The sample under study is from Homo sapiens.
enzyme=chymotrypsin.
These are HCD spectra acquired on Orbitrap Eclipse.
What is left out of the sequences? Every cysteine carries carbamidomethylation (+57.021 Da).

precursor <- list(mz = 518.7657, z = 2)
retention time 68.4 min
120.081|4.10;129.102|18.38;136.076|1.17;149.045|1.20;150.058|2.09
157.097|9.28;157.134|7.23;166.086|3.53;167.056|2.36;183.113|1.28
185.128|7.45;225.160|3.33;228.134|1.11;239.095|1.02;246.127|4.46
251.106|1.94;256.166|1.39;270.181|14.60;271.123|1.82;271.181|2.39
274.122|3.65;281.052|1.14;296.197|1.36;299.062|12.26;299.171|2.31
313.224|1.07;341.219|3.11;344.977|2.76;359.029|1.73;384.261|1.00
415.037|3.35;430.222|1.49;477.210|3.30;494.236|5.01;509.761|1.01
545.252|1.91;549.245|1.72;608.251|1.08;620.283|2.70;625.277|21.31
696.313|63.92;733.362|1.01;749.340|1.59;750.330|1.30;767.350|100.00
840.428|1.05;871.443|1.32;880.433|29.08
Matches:
#1 GVIAAMRDGF	almost certain, 99%
PTMs: none | Explained intensity: 84% | Cleavages seen: 6 of 9 | Residues whose order the peaks leave open: G1-V2, R7-G9
Ion assignments:
120.081,Imm-F
129.102,a2
157.097,b2
157.134,internal-IA-28
166.086,y1
185.128,internal-IA
256.166,internal-IAA
270.181,b3
274.122,internal-AAM
313.224,a4
341.219,b4
430.222,internal-AAMR
477.210,y4-17
494.236,y4
509.761,precursor-18^2
608.251,y5-17
625.277,y5
696.313,y6
749.340,y7-18
750.330,y7-17
767.350,y7
871.443,b9
880.433,y8